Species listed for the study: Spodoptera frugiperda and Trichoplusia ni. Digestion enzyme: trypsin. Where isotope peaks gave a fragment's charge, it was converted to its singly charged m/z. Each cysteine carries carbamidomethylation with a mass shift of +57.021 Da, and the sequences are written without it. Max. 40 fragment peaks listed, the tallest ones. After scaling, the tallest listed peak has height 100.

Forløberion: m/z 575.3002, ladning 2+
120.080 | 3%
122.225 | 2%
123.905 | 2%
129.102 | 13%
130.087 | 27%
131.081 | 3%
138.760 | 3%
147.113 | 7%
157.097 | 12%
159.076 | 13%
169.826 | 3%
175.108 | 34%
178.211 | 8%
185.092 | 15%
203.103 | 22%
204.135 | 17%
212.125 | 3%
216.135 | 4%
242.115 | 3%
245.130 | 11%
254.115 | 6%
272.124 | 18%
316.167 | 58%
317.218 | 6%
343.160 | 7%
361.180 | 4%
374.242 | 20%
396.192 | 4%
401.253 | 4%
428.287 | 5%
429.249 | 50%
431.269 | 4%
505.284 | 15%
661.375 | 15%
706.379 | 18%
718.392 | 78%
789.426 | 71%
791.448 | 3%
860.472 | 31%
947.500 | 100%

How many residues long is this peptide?
13 residues.

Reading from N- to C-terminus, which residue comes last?
K, lysine.

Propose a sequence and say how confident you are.
TTSAAGGVMGLGK, near certain, 99%

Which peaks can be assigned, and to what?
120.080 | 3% [?]
122.225 | 2% [?]
123.905 | 2% [?]
129.102 | 13% [y1-H2O]
130.087 | 27% [y1-NH3]
131.081 | 3% [SA-CO internal]
138.760 | 3% [?]
147.113 | 7% [y1]
157.097 | 12% [GV internal]
159.076 | 13% [SA internal]
169.826 | 3% [?]
175.108 | 34% [a2]
178.211 | 8% [?]
185.092 | 15% [b2-H2O]
203.103 | 22% [b2]
204.135 | 17% [y2]
212.125 | 3% [?]
216.135 | 4% [?]
242.115 | 3% [?]
245.130 | 11% [?]
254.115 | 6% [?]
272.124 | 18% [b3-H2O]
316.167 | 58% [?]
317.218 | 6% [y3]
343.160 | 7% [b4-H2O]
361.180 | 4% [?]
374.242 | 20% [y4]
396.192 | 4% [?]
401.253 | 4% [?]
428.287 | 5% [?]
429.249 | 50% [?]
431.269 | 4% [?]
505.284 | 15% [y5]
661.375 | 15% [y7]
706.379 | 18% [?]
718.392 | 78% [y8]
789.426 | 71% [y9]
791.448 | 3% [?]
860.472 | 31% [y10]
947.500 | 100% [y11]